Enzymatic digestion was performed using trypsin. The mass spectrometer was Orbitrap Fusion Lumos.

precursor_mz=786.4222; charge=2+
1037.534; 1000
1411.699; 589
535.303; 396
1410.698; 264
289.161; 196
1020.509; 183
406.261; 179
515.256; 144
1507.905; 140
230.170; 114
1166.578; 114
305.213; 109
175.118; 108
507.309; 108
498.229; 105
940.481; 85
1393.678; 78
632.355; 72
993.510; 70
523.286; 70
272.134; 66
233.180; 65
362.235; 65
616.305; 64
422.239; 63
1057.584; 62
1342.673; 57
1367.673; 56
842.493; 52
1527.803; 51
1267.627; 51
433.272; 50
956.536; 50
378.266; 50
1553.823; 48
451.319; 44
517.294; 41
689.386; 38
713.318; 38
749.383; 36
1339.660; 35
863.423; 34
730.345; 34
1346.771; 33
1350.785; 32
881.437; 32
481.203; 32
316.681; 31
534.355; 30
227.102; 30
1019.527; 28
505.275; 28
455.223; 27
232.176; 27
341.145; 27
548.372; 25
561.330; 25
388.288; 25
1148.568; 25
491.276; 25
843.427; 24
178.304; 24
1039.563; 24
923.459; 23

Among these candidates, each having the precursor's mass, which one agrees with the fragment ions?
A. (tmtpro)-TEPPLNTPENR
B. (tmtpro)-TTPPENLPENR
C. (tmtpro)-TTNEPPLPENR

Choose A, (tmtpro)-TEPPLNTPENR. Ion matches (b and y): 15 for A, 7 for B and 7 for C.

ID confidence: 0.99
Labelled peaks: y1 (175.118), y2 (289.161), y4 (515.256), y5 (616.305), y6 (730.345), y7 (843.427), y8 (940.481), y9 (1037.534), y10 (1166.578), b1 (406.261), b2 (535.303), b3 (632.355), b5 (842.493), b6 (956.536), b7 (1057.584), y2-NH3 (272.134), y4-NH3 (498.229), y6-NH3 (713.318), y8-NH3 (923.459), y9-H2O (1019.527), y9-NH3 (1020.509), y10-H2O (1148.568), b2-H2O (517.294), b7-H2O (1039.563), a1 (378.266), a2 (507.309), int EP (227.102), int PEN (341.145), int PPLN (422.239), int PPLNT (523.286), cleaved tag (305.213)